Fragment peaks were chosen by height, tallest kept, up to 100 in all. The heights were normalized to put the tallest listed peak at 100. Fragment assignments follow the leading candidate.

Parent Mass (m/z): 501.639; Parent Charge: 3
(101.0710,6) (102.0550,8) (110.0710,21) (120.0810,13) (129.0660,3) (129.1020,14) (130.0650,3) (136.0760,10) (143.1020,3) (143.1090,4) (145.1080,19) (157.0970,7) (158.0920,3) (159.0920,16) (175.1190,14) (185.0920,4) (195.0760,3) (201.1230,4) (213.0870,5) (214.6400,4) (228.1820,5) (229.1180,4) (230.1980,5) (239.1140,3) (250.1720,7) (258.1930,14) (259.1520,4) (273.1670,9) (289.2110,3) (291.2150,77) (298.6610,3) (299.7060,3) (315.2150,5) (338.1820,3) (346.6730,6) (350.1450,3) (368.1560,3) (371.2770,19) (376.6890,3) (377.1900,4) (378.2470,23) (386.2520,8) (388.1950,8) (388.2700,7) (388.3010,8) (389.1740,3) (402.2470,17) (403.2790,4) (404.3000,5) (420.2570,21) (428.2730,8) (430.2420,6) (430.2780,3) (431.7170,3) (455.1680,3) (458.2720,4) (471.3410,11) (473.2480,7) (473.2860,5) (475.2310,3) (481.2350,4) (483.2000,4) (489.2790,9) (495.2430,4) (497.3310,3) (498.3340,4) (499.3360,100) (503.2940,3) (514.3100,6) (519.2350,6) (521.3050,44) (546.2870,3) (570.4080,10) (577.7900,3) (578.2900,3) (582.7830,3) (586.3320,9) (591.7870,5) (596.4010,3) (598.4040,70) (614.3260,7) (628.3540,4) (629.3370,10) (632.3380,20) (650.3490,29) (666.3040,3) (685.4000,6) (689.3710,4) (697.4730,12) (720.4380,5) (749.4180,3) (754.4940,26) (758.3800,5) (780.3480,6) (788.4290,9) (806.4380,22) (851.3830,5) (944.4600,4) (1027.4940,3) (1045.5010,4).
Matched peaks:
mz,ion
291.22,y1
420.26,y2
521.31,y3
650.35,y4
749.42,y5
806.44,y6
258.19,b1
371.28,b2
499.34,b3
598.40,b4
697.47,b5
754.49,b6
402.25,y2-H2O
503.29,y3-H2O
632.34,y4-H2O
788.43,y6-H2O
230.20,a1
471.34,a3
570.41,a4
129.10,internal VG-CO
157.10,internal VG
201.12,internal VE-CO
229.12,internal VE
101.07,imm(Q)
102.06,imm(E)
145.11,cleaved tag
Match: [iTRAQ4plex]-LIQVVGVETEK[iTRAQ4plex] (99%)
Mods: an iTRAQ 4-plex tag on the N-terminus and an iTRAQ 4-plex tag on K11
Chemical formula: C62[13C]6H119N15[15N]2O20
Share of listed intensity explained: 58%
Cleavages seen: 10 of 10
Source protein: Dynein axonemal heavy chain 17 (Dnah17, Q69Z23)
Organism: Mus musculus
Precursor neutral mass: 1501.895 Da
Stretches of unproven order: none

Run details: The sample was taken from Mus musculus. Cmtm4 knockout mice made by CRISPR-Cas9 show male infertility. Sperm proteins from pooled knockout and wild-type mice were compared by iTRAQ-labelled quantitative proteomics. Sample details: material: sperm; itraq mix: Cmtm4 knockout and wild type. Protease: trypsin. Instrument for these spectra: Q Exactive.